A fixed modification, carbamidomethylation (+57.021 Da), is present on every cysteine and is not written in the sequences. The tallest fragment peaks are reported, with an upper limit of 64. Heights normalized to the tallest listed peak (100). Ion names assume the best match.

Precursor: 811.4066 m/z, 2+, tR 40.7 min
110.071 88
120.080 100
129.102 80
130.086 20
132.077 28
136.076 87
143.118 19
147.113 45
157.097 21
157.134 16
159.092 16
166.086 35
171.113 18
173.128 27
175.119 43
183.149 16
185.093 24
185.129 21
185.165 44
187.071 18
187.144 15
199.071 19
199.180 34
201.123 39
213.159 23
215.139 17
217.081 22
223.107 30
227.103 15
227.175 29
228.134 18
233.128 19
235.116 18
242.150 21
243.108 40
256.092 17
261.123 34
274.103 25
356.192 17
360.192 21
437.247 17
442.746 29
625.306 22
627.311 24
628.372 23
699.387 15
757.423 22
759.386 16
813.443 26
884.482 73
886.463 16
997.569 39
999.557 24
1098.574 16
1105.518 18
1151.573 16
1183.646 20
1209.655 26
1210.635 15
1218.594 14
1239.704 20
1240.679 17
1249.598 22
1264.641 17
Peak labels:
F immonium: 120.080
b9+: 884.482
b10+: 997.569
y1+: 166.086
y2+: 223.107
b9++: 442.746
b8+: 813.443
int(ADS): 274.103
b6+: 628.372
int(VANA): 356.192
int(ADS-H2O): 256.092
Best match: KGTEIVANAIADSEGF
Estimated probability: 90%
Modifications: none | Calculated monoisotopic mass: 1620.7995 Da | Precursor mass error: -0.5 ppm | Explained intensity: 23% | Measured neutral mass: 1620.799 Da | Termini: one end was not made by the enzyme

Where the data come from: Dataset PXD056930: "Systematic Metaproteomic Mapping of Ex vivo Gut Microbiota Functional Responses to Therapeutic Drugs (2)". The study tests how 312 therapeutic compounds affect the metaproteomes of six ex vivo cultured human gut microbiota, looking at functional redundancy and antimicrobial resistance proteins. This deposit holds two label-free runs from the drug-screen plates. Sample details: organism: human gut metagenome; material: feces (ex vivo cultured gut microbiota). Peptides were generated by digestion with trypsin. Instrument: Orbitrap Exploris 480, HCD.